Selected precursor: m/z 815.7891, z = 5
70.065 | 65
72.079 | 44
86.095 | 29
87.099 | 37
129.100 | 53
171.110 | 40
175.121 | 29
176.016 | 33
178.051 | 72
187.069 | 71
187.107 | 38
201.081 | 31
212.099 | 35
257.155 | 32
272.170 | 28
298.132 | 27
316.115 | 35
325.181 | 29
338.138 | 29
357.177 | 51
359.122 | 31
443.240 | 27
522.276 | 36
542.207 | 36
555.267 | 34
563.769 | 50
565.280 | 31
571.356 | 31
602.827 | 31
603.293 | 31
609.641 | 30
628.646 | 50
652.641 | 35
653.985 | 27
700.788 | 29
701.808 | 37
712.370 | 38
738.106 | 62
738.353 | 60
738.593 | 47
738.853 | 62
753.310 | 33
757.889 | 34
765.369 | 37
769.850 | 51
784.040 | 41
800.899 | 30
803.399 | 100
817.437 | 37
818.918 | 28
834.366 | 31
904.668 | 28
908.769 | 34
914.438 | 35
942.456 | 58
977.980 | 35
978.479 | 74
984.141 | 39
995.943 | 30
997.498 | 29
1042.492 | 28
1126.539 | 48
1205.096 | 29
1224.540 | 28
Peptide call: VAGESQKPAEEPEGEEPNLEAGPEAADGKDASLKN(+0.98)GAPER
Posterior probability: 0.75
Neutral mass: 4073.909 Da
Explained peaks: immonium P 70.07, immonium V 72.08, immonium L/I 86.10, b2 171.11, y1 175.12, int(EGE) 316.12, b4 357.18, y8(2+) 443.24, y10(2+) 522.28, int(PEGEE) 542.21, b11-NH3(2+) 555.27, b11(2+) 563.77, b12-H2O(2+) 603.29, y18(3+) 609.64, y19(3+) 628.65, y15(2+) 765.37, b15(2+) 769.85, y16(2+) 800.90, y24(3+) 803.40, b16(2+) 834.37, y19(2+) 942.46, y20(2+) 977.98, y20(2+) M+1 978.48, b10 997.50, y21(2+) 1042.49, b11 1126.54

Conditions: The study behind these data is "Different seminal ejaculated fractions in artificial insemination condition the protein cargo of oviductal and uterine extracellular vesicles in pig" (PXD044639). This sample is of Sus scrofa domesticus origin. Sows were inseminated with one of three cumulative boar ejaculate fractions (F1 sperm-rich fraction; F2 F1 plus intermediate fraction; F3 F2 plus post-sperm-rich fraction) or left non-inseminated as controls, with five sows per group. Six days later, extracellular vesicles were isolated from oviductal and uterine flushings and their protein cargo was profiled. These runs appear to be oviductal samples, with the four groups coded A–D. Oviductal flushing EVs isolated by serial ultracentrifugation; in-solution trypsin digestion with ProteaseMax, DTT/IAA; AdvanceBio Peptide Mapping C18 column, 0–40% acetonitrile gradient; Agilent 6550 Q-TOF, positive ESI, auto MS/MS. Experimental condition: strain: Large White x Landrace crossbred sows; time: day 6 after onset of estrus or insemination; method: Agilent 6550 Q-TOF, reversed-phase C18, positive ESI, auto MS/MS. enzyme=trypsin. Spectra were acquired by CID fragmentation.